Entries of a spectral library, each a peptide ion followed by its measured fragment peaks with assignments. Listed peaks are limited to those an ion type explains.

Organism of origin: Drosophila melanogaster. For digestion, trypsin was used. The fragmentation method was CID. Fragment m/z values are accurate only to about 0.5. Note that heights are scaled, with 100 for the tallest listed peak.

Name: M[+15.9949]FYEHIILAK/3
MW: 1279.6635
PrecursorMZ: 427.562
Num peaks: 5
267.10 14 a2
331.11 15 y3
412.27 25 y7++
444.40 12 y4
494.09 100 y8++
Match probability: 99%

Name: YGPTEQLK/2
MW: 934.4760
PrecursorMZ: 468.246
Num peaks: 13
147.19 3 y1
221.23 6 b2
358.27 100 y6++
386.73 9 y7++
388.40 5 y3
389.28 1 y3 M+1
459.26 14 p-H2O++
697.59 2 y6-H2O
715.57 21 y6
716.45 8 y6 M+1
771.59 4 b7-H2O
772.68 20 y7
773.59 6 y7 M+1
Match probability: 99%